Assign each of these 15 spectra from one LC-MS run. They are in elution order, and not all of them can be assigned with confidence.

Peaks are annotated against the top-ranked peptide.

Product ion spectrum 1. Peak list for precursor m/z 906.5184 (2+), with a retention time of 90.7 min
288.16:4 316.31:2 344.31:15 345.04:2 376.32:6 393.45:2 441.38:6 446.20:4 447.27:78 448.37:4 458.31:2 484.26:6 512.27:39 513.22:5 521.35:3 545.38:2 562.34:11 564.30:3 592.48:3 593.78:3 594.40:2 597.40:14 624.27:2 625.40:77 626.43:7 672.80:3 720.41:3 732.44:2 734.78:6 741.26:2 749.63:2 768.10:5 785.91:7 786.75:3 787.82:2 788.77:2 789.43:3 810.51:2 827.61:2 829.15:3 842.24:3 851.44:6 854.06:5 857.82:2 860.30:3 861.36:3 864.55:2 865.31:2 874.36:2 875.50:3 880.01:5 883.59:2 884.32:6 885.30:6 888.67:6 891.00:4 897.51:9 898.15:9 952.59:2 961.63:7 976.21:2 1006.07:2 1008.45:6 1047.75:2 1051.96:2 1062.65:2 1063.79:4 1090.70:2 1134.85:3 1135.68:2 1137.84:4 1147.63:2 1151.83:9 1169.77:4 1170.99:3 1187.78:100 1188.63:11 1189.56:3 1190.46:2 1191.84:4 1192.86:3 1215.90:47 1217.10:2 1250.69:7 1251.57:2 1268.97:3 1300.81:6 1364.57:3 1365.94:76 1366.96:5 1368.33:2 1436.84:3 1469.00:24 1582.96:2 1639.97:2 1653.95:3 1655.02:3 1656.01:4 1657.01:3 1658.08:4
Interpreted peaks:
376.32,y1
447.27,y2
562.34,y3
789.43,y5
961.63,y7
1090.70,y8
1187.78,y9
594.40,y9^2+
1300.81,y10
1469.00,y12
344.31,b1
441.38,b2
512.27,b3
625.40,b4
851.44,b6
952.59,b7
1137.84,b9
1250.69,b10
1365.94,b11
1436.84,b12
1169.77,y9-H2O
316.31,a1
484.26,a3
597.40,a4
897.51,precursor-H2O^2+
448.37,y2 iso1
513.22,b3 iso1
626.43,b4 iso1
1188.63,y9 iso1
1251.57,b10 iso1
1366.96,b11 iso1
Top candidate: (+229.16)-NPAIPETANLN(+0.98)AK(+229.16) 99%

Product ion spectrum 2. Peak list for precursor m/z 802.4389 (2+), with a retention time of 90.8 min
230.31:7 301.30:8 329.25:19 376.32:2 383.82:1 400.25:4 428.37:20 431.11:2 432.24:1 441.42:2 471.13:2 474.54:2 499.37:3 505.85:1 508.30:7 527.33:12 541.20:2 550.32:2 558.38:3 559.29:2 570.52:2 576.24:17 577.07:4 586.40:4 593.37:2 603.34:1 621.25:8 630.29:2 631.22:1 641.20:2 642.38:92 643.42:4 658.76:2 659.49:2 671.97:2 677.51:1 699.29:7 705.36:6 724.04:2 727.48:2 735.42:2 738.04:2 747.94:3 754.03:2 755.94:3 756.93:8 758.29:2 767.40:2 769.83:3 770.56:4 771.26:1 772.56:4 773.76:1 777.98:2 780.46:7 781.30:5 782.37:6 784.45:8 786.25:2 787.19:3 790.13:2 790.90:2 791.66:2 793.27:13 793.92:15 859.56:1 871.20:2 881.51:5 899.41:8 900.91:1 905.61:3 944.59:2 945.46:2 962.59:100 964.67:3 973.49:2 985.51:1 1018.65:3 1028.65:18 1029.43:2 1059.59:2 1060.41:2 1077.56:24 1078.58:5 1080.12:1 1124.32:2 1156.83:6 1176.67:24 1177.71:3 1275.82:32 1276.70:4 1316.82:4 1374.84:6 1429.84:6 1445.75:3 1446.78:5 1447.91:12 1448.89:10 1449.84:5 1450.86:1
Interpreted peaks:
576.24,y4
705.36,y5
905.61,y7
962.59,y8
1077.56,y9
1176.67,y10
1275.82,y11
329.25,b1
428.37,b2
527.33,b3
642.38,b4
699.29,b5
899.41,b7
1028.65,b8
1156.83,b9
1316.82,b10
1429.84,b11
558.38,y4-H2O
944.59,y8-H2O
1060.41,y9-NH3
782.37,b6-H2O
881.51,b7-H2O
301.30,a1
400.25,a2
499.37,a3
793.27,precursor-H2O^2+
577.07,y4 iso1
643.42,b4 iso1
1078.58,y9 iso1
1177.71,y10 iso1
1276.70,y11 iso1
Top candidate: (+229.16)-VVVN(+0.98)GTVEQC(+57.02)LR 99%

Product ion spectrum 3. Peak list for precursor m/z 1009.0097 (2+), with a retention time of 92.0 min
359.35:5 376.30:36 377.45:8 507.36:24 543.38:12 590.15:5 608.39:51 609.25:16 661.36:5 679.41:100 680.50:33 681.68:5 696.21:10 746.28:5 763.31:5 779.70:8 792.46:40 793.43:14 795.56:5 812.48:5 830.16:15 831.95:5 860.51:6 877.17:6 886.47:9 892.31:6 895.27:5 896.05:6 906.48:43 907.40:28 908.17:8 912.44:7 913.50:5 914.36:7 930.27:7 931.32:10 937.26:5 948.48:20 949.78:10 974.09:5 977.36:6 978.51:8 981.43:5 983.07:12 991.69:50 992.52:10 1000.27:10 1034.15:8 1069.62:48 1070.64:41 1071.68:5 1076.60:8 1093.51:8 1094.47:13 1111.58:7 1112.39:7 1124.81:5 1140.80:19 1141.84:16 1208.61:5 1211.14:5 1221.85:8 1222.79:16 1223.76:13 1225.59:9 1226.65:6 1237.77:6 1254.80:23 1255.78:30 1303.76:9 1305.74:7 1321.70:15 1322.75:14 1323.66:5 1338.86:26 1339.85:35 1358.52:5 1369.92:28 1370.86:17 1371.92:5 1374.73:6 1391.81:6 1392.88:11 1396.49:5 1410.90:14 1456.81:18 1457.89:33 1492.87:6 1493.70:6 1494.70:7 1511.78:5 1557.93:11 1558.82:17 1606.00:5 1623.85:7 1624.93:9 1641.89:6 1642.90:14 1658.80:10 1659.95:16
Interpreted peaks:
376.30,y1
507.36,y2
608.39,y3
679.41,y4
792.46,y5
906.48,y6
1069.62,y7
1140.80,y8
1254.80,y9
1456.81,y11
1557.93,y12
1658.80,y13
830.16,y13^2+
886.47,y14^2+
763.31,b8
948.48,b10
1111.58,b11
1225.59,b12
661.36,y4-H2O
1237.77,y9-NH3
543.38,b6-H2O
860.51,b9-NH3
1093.51,b11-H2O
1094.47,b11-NH3
1208.61,b12-NH3
1321.70,b13-NH3
1391.81,b14-H2O
1492.87,b15-H2O
1493.70,b15-NH3
1623.85,b16-H2O
1000.27,precursor-H2O^2+
377.45,y1 iso1
609.25,y3 iso1
680.50,y4 iso1
793.43,y5 iso1
907.40,y6 iso1
1070.64,y7 iso1
1141.84,y8 iso1
1226.65,b12 iso1
1322.75,b13-NH3 iso1
Top candidate: SGTITTSDNAYNIATMK(+229.16) 99%

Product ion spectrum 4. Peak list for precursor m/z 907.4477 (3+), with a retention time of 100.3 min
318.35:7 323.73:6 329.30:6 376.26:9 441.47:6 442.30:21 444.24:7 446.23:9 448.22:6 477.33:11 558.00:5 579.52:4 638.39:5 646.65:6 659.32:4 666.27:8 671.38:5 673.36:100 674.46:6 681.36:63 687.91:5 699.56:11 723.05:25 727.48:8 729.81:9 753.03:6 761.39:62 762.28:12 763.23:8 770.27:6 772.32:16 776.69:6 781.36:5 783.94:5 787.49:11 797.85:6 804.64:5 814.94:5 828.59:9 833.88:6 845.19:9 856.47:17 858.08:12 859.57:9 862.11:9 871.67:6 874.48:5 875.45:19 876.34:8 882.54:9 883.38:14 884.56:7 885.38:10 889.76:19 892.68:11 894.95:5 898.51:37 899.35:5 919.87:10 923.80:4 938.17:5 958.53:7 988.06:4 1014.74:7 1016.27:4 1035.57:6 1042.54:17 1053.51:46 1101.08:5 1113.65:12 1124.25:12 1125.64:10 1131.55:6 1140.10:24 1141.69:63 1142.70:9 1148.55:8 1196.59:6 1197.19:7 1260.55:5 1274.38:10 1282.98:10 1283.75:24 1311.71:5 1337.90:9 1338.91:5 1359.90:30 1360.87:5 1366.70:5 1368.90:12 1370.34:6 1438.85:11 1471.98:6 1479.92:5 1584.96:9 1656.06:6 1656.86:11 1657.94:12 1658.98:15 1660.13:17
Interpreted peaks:
444.24,y3
323.73,y5^2+
761.39,y6
875.45,y7
681.36,y12^2+
919.87,y17^2+
1140.10,y21^2+
1196.59,y22^2+
329.30,b1
442.30,b2
882.54,b6
894.95,b15^2+
729.81,y13-H2O^2+
671.38,b11-H2O^2+
762.28,y6 iso1
876.34,y7 iso1
Top candidate: (+229.16)-VLPNNDFAGSN(+0.98)GC(+57.02)VIGNDSDLRR 80%; alternatively anything else 20%

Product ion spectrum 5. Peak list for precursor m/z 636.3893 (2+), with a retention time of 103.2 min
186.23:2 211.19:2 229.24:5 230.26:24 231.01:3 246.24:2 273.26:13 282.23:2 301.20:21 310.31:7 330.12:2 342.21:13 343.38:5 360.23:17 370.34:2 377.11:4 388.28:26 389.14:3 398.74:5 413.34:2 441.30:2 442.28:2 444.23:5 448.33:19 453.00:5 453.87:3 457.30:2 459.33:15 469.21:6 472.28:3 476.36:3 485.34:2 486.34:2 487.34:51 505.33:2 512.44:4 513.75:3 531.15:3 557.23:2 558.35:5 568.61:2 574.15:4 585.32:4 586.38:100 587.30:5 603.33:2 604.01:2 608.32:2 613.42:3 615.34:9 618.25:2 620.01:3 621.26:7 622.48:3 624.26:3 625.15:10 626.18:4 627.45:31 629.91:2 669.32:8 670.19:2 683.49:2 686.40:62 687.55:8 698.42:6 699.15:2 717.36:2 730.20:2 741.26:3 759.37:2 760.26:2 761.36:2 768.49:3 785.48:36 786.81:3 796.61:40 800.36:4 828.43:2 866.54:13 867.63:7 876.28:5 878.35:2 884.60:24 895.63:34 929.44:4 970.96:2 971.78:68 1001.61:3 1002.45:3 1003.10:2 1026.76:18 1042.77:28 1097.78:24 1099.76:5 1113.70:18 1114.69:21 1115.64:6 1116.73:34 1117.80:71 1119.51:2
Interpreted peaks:
246.24,y2
377.11,y3
476.36,y4
686.40,y6
785.48,y7
884.60,y8
971.78,y9
301.20,b1
388.28,b2
487.34,b3
586.38,b4
683.49,b5
796.61,b6
895.63,b7
1026.76,b8
1097.78,b9
229.24,y2-NH3
669.32,y6-NH3
866.54,y8-H2O
370.34,b2-H2O
273.26,a1
459.33,a3
558.35,a4
360.23,y3-NH3 or a2
627.45,precursor-H2O^2+
389.14,b2 iso1
587.30,b4 iso1
670.19,y6-NH3 iso1
687.55,y6 iso1
Top candidate: (+229.16)-ASVVPLVMAR 99%

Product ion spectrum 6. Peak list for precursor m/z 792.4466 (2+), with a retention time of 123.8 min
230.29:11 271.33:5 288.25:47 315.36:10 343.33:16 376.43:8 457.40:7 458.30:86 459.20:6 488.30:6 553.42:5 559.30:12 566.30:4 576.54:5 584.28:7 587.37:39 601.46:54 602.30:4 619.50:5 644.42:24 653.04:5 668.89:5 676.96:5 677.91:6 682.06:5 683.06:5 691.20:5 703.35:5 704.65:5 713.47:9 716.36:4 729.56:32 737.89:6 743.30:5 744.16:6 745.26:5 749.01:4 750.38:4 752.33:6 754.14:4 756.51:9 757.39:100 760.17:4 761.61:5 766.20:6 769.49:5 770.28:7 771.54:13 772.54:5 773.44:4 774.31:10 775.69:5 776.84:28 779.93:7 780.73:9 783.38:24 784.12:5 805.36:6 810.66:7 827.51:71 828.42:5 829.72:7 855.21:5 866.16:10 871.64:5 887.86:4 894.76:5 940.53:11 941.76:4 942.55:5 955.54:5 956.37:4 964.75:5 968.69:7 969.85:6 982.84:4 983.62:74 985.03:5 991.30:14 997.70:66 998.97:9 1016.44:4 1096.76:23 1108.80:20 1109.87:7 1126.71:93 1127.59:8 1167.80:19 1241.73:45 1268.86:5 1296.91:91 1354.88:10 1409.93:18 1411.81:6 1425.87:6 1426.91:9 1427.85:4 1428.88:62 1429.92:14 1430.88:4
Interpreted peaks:
288.25,y2
488.30,y4
601.46,y5
827.51,y7
940.53,y8
997.70,y9
1126.71,y10
1241.73,y11
343.33,b1
458.30,b2
587.37,b3
644.42,b4
757.39,b5
983.62,b7
1096.76,b8
1167.80,b9
1296.91,b10
1409.93,b11
271.33,y2-NH3
713.47,y6-NH3
315.36,a1
559.30,a3
729.56,a5
783.38,precursor-H2O^2+
459.20,b2 iso1
602.30,y5 iso1
828.42,y7 iso1
1127.59,y10 iso1
Top candidate: (+229.16)-LDEGLPQ(+0.98)IAEIR 95%

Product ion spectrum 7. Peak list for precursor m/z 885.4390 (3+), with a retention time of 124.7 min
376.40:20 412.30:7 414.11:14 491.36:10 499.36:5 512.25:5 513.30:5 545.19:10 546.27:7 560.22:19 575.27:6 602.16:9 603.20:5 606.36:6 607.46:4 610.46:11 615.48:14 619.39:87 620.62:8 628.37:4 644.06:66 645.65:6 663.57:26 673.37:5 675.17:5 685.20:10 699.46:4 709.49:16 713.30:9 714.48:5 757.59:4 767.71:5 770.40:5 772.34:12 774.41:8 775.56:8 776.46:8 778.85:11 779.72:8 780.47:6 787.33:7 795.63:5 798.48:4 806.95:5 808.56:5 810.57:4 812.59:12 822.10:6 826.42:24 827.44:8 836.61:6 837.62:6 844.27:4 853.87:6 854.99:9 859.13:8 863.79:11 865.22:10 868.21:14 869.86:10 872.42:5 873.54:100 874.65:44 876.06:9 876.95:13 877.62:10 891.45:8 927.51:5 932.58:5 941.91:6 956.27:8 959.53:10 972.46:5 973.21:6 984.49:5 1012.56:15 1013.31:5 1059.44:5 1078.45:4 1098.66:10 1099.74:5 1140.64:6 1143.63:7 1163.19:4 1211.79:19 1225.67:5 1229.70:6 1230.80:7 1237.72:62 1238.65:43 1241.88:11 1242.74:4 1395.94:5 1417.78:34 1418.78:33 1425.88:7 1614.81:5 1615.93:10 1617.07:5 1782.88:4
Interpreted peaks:
376.40,y1
491.36,y2
606.36,y3
663.57,y4
826.42,y5
414.11,y5^2+
1012.56,y7
1140.64,y8
1237.72,y9
619.39,y9^2+
685.20,y10^2+
1425.88,y11
713.30,y11^2+
778.85,y12^2+
891.45,y14^2+
499.36,b3
774.41,b5
873.54,b6
1098.66,b8
1229.70,b9
615.48,b9^2+
644.06,b10^2+
1417.78,b11
709.49,b11^2+
822.10,b13^2+
808.56,y5-H2O
628.37,b4-H2O
1211.79,b9-H2O
827.44,y5 iso1
874.65,b6 iso1
1099.74,b8 iso1
1238.65,y9 iso1
1418.78,b11 iso1
Top candidate: (+229.16)-TPAFQVPQMGMPQGEYGN(+0.98)DK(+229.16) 98%

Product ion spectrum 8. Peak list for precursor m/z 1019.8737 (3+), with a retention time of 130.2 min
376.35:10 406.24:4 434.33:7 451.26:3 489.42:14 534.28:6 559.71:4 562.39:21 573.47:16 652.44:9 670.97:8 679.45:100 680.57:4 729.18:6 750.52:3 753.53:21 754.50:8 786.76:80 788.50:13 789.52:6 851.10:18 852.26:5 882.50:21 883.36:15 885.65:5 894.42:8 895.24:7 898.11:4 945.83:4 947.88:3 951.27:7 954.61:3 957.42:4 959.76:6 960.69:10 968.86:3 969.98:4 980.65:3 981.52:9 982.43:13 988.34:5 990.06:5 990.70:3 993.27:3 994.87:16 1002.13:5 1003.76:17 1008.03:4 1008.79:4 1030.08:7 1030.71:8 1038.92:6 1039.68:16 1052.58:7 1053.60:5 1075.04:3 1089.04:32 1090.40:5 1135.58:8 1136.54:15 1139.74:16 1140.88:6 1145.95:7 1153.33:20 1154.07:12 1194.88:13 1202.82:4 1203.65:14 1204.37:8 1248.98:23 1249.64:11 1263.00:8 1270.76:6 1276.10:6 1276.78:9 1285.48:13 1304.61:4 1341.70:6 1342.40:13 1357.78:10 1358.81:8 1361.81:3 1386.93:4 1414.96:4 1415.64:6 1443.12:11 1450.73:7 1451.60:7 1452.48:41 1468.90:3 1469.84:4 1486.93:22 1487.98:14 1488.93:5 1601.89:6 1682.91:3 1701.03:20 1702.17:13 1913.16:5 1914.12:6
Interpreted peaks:
376.35,y1
489.42,y2
652.44,y3
753.53,y4
882.50,y5
981.52,y6
1139.74,y8
1270.76,y9
1486.93,y11
1601.89,y12
1913.16,y15
1135.58,y16^2+
1248.98,y18^2+
434.33,b2
562.39,b3
788.50,b5
573.47,b6^2+
729.18,b9^2+
786.76,b10^2+
894.42,b12^2+
1003.76,b14^2+
1089.04,b16^2+
1153.33,b17^2+
1203.65,b18^2+
1285.48,b19^2+
1341.70,b20^2+
1469.84,y11-NH3
1194.88,b18-H2O^2+
406.24,a2
679.45,y10^2+ or b8^2+
851.10,y13^2+ or b11^2+
1357.78,y10 or b8
1701.03,y13 or b11
754.50,y4 iso1
789.52,b5 iso1
883.36,y5 iso1
1140.88,y8 iso1
1487.98,y11 iso1
1914.12,y15 iso1
Top candidate: (+229.16)-GFQPEK(+229.16)PDVDESMSAVQ(+0.98)TYLK(+229.16) 98%

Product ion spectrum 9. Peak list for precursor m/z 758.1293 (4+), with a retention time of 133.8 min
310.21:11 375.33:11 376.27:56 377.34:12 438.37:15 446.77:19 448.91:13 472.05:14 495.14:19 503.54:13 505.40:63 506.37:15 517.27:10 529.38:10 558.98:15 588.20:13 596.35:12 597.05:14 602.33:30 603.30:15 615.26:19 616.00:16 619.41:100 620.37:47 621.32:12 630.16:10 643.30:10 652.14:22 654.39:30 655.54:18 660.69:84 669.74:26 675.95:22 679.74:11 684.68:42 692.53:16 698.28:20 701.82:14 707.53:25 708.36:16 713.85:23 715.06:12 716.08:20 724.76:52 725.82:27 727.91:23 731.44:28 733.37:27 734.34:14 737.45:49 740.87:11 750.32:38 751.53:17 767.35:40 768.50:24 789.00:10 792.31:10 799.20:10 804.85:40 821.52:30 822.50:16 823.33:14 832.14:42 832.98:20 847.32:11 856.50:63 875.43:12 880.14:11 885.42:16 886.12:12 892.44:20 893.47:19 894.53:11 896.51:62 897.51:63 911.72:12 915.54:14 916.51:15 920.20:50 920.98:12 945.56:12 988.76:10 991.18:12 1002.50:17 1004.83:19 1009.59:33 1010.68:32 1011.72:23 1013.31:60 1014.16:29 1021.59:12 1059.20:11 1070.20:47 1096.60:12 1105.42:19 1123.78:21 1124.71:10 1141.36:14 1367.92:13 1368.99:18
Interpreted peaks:
376.27,y1
505.40,y2
619.41,y3
750.32,y4
821.52,y5
892.44,y6
654.39,b4
767.35,b5
896.51,b6
1009.59,b7
792.31,b12^2+
856.50,b13^2+
1013.31,b16^2+
602.33,y3-NH3
733.37,y4-NH3
377.34,y1 iso1
506.37,y2 iso1
603.30,y3-NH3 iso1
620.37,y3 iso1
734.34,y4-NH3 iso1
768.50,b5 iso1
822.50,y5 iso1
Top candidate: (+229.16)-GYGFIELN(+0.98)DESQQQNAIAAMNEK(+229.16) 55%; alternatively (+229.16)-GYGFIELNDESQ(+0.98)QQNAIAAMNEK(+229.16) 20%; alternatively (+229.16)-GYGFIELNDESQQ(+0.98)QNAIAAMNEK(+229.16) 10%; alternatively (+229.16)-GYGFIELNDESQQQN(+0.98)AIAAMNEK(+229.16) 5%

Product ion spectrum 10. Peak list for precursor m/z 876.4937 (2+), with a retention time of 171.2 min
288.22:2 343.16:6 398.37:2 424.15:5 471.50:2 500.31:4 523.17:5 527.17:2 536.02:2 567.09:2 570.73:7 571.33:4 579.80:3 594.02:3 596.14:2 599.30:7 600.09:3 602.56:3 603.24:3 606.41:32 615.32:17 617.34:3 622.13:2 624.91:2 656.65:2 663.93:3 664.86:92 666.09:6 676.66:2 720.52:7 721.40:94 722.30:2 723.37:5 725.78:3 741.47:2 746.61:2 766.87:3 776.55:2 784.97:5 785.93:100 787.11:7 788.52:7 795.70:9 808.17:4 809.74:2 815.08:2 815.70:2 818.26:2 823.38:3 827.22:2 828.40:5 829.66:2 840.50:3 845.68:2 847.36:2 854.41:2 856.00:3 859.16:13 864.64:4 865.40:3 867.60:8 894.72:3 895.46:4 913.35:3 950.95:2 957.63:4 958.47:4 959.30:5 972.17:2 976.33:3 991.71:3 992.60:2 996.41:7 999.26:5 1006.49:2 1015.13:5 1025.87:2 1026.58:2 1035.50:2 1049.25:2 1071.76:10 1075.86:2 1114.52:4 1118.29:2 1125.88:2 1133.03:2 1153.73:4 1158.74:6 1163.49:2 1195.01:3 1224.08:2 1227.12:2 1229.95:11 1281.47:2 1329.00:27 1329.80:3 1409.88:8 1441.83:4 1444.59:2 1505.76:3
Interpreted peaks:
957.63,y8
1153.73,y10
1409.88,y14
471.50,b3
795.70,b7
1071.76,b9
1158.74,b10
1229.95,b11
1329.00,b12
1441.83,b13
776.55,y7-H2O
Top candidate: (+229.16)-IGAGAPVYLSAVLEY 90%

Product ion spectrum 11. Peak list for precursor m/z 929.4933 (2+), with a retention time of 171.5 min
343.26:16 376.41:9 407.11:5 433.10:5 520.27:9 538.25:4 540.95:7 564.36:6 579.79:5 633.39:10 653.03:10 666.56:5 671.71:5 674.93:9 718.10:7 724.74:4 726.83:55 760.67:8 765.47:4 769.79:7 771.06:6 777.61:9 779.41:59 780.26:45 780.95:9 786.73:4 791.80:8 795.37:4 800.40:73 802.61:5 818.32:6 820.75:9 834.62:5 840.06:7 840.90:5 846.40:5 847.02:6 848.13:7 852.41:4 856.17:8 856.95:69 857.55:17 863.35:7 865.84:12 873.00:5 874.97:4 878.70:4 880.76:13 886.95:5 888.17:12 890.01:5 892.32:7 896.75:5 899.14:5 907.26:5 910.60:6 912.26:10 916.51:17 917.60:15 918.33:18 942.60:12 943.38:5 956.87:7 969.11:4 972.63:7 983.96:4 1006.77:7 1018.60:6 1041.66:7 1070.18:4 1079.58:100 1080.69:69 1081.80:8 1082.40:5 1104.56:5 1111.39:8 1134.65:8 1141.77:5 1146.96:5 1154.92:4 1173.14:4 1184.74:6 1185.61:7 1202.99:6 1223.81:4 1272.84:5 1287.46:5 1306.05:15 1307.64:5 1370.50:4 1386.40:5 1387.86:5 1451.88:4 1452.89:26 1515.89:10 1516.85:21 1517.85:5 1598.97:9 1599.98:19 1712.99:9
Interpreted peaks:
407.11,y3
779.41,y6
942.60,y7
1515.89,y12
343.26,b1
916.51,b6
1079.58,b7
1451.88,b10
1598.97,b11
1080.69,b7 iso1
Top candidate: (+229.16)-IPSFNQYPQFFLQ 98%

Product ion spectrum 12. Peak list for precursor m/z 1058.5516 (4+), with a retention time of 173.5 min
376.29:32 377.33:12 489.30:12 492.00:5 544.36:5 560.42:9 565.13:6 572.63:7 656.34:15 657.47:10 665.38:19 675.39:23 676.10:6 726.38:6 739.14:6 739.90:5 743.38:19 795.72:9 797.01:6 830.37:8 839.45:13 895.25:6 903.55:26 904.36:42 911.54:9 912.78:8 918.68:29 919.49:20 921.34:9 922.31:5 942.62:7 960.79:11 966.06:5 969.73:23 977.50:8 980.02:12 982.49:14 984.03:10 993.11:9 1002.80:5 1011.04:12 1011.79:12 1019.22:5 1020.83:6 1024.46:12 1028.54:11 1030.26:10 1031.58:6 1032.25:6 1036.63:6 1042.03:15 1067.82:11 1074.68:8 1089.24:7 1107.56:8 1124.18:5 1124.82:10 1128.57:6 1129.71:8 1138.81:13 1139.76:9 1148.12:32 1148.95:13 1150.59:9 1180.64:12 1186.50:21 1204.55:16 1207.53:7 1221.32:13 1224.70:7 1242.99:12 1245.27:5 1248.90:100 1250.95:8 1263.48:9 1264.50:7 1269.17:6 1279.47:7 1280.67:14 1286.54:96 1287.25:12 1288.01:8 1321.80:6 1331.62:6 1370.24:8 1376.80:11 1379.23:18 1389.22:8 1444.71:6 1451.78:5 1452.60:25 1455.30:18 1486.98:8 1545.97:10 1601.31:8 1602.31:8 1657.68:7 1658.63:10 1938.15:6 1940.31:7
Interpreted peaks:
376.29,y1
489.30,y2
560.42,y3
675.39,y4
1031.58,y8
1204.55,y21^2+
1451.78,y25^2+
656.34,b4
743.38,b5
911.54,b7
982.49,b8
1129.71,b9
665.38,b11^2+
839.45,b14^2+
1089.24,b19^2+
1331.62,b23^2+
1486.98,b26^2+
1287.25,b22-H2O^2+
Top candidate: (+229.16)-LAEISPAAM(+15.99)AEFNSFLPAAW(+3.99)SHANPVDILGDADAIK(+229.16) 80%; alternatively anything else 20%

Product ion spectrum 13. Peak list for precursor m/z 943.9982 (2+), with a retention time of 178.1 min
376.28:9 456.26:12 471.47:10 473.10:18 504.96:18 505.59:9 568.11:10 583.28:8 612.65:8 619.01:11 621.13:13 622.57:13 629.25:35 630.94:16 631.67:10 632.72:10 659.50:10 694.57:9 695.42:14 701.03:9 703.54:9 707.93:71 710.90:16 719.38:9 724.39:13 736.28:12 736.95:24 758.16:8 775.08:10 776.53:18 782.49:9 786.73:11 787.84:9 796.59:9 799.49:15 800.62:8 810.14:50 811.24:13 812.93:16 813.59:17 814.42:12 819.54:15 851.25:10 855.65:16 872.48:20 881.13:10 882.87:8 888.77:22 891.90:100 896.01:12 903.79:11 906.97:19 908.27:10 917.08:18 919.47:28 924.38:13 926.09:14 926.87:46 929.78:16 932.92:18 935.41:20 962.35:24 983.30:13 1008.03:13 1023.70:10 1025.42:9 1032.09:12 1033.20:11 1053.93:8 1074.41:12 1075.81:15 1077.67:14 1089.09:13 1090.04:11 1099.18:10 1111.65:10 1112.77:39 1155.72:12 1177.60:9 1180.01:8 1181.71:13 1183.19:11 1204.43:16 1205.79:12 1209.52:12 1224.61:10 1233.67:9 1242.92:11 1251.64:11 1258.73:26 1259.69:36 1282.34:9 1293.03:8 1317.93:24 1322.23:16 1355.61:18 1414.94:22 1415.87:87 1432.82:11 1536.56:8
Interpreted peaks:
629.25,y6
776.53,y7
813.59,b6
926.87,b7
1111.65,b9
1258.73,b10
796.59,b6-NH3
1414.94,y13 or b12
Top candidate: (+229.16)-GADLNLIGQFGVGFYS 65%; alternatively anything else 35%

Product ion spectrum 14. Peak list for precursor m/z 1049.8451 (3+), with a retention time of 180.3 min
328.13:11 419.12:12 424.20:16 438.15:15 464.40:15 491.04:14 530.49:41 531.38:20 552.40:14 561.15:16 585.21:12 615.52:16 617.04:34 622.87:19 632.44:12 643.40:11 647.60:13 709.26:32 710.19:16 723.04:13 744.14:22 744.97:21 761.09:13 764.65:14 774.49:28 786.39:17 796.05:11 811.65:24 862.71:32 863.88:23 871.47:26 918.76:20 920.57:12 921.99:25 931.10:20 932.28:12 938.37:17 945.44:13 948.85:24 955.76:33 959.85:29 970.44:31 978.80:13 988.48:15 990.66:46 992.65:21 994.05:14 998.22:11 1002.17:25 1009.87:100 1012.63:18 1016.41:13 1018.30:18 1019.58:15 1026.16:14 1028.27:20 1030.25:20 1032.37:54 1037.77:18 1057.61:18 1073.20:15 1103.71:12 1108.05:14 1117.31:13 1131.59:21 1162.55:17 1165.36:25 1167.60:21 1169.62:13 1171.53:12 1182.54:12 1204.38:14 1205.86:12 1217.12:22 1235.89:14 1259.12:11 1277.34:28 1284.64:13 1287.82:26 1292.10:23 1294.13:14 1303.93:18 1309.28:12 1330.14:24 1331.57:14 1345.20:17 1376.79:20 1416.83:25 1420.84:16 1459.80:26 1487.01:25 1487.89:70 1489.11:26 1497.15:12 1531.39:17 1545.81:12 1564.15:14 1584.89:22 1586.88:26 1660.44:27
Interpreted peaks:
561.15,y5
632.44,y6
1131.59,y10
1103.71,b9
617.04,b10^2+
1303.93,b11
1416.83,b12
709.26,b12^2+
1487.89,b13
1294.13,b23^2+
871.47,y8-H2O
Top candidate: (+229.16)-VFAGADALEEALAGDEDILEQEAADAER 85%; alternatively anything else 15%

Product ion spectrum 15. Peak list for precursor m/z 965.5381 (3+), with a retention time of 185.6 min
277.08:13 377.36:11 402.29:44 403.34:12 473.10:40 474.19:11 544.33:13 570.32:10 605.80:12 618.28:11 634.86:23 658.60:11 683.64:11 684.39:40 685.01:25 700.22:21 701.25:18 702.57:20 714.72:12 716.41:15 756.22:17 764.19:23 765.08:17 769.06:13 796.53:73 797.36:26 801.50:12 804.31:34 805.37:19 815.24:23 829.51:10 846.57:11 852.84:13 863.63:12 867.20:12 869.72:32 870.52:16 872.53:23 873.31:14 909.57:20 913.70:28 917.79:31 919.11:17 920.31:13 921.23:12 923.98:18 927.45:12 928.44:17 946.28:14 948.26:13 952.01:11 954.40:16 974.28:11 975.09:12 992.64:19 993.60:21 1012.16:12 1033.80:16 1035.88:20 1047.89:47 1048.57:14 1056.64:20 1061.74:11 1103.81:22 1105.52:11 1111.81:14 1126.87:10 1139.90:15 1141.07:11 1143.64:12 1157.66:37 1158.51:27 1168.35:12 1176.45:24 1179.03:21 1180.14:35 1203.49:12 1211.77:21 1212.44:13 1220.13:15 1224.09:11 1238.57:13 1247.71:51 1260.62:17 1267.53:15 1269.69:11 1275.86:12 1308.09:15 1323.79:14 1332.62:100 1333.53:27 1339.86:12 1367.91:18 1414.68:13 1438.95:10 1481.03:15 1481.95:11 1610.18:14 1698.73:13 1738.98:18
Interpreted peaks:
402.29,y4
473.10,y5
544.33,y6
801.50,y8
872.53,y9
1157.66,y12
1414.68,y14
952.01,y18^2+
570.32,b4
683.64,b5
796.53,b6
992.64,b8
1139.90,b9
1367.91,b11
684.39,b11^2+
1481.03,b12
869.72,b14^2+
1012.16,b17^2+
1047.89,b18^2+
1176.45,b20^2+
1211.77,b21^2+
1275.86,b23^2+
1332.62,b24^2+
946.28,b16-H2O^2+
1111.81,b19^2+ or a9
403.34,y4 iso1
474.19,y5 iso1
797.36,b6 iso1
1141.07,b9 iso1
1158.51,y12 iso1
1481.95,b12 iso1
Top candidate: (+229.16)-IAGVLLPVFEVLQEGNNAQEAAGLGR 99%

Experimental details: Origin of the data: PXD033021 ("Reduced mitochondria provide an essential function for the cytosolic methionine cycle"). Organism: Paratrimastix pyriformis. Experimental condition: material: cells; tmt channels: differential centrifugation subcellular fractions (LOPIT). Digestion: trypsin. Instrument: Orbitrap Fusion, CID. Fragment tolerance: 0.5 m/z.